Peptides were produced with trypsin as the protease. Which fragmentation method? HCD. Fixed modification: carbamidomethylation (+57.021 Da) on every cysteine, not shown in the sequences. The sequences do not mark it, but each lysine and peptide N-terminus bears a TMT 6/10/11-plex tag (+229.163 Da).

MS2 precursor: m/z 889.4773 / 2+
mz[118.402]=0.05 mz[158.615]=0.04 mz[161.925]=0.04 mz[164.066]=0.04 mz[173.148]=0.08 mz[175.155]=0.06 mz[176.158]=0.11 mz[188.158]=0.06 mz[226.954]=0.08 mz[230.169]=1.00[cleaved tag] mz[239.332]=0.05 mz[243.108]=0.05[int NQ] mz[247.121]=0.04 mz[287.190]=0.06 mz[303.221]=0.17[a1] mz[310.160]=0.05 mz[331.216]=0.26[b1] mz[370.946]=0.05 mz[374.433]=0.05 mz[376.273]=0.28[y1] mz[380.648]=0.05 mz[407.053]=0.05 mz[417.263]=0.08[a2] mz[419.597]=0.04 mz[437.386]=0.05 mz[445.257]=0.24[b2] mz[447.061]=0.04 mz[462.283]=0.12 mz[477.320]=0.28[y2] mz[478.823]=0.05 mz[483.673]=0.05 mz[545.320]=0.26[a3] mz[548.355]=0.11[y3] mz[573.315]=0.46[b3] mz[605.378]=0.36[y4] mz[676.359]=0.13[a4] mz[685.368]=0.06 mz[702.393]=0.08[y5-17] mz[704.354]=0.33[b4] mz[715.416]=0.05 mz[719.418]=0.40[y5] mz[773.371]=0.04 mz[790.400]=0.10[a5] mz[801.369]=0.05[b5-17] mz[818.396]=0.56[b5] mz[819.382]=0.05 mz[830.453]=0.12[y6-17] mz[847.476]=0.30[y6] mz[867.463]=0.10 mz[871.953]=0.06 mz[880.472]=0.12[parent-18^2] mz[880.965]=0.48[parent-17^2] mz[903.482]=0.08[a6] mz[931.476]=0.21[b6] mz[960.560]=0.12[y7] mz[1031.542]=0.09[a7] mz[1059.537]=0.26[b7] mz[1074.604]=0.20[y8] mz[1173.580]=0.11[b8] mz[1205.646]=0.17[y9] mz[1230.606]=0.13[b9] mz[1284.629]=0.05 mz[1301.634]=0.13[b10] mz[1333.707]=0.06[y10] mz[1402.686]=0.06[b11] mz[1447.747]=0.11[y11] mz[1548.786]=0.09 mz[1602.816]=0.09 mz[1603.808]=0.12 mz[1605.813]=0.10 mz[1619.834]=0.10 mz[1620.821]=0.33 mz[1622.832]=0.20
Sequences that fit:
1. TNQMNLQNGATK - confident
Modifications: only the fixed ones; Formula: C68[13C]8H130N20[15N]2O24S; Precursor error: -8.9 ppm; Share of listed intensity explained: 74%